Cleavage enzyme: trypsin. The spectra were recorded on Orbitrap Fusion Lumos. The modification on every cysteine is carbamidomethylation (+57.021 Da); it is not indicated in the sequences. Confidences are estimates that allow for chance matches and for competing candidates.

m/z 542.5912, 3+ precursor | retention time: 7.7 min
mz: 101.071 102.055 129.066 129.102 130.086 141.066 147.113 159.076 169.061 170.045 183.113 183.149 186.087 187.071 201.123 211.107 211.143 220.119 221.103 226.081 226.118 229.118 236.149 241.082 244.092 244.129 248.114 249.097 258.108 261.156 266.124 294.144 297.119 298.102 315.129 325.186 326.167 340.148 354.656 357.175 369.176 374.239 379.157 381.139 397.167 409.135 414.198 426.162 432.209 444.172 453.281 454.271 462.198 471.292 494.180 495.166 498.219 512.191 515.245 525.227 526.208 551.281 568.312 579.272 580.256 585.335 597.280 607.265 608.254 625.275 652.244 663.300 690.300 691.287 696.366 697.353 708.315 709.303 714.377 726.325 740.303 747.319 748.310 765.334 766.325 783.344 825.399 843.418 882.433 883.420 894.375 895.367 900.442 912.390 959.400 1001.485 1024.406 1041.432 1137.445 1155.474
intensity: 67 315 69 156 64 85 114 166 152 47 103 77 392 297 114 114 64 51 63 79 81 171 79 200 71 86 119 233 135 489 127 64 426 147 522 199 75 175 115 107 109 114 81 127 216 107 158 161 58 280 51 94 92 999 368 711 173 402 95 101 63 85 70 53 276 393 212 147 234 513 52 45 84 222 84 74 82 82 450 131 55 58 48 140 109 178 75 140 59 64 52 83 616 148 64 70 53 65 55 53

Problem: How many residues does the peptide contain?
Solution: It has 14 residues.

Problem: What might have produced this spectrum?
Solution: QHMDITGEENPLNK [99%]

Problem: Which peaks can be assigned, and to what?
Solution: {"a1": 101.071, "imm(E)": 102.055, "y1-H2O": 129.102, "y1-NH3": 130.086, "internal TG-H2O": 141.066, "y1": 147.113, "internal TG": 159.076, "internal GE-H2O": 169.061, "internal PL-CO": 183.149, "internal GE": 187.071, "internal DI-CO": 201.123, "internal PL": 211.143, "internal EN-H2O": 226.081, "internal DI": 229.118, "y4²⁺": 236.149, "internal EN": 244.092, "y2-NH3": 244.129, "b2-H2O": 248.114, "b2-NH3": 249.097, "y2": 261.156, "b2": 266.124, "internal NPL": 325.186, "b6-H2O²⁺": 354.656, "y3": 374.239, "b3-H2O": 379.157, "b3": 397.167, "y4-H2O": 453.281, "y4": 471.292, "b4-H2O": 494.180, "b4-NH3": 495.166, "b4": 512.191, "y5-NH3": 568.312, "y5": 585.335, "a5": 597.280, "b5-H2O": 607.265, "b5-NH3": 608.254, "b5": 625.275, "y6-H2O": 696.366, "y6-NH3": 697.353, "b6-H2O": 708.315, "b6-NH3": 709.303, "y6": 714.377, "b6": 726.325, "b7-H2O": 765.334, "b7-NH3": 766.325, "b7": 783.344, "y7": 843.418, "y8-H2O": 882.433, "y8-NH3": 883.420, "b8-H2O": 894.375, "b8-NH3": 895.367, "y8": 900.442, "b8": 912.390, "y9": 1001.485, "b9-NH3": 1024.406, "b9": 1041.432, "b10": 1155.474}

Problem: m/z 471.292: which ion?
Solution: m/z 471.292 is y4: the last 4 residues (PLNK), charge 1+.

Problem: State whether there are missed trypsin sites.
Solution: Zero.

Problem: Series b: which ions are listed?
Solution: b2, b3, b4, b5, b6, b7, b8, b9 and b10.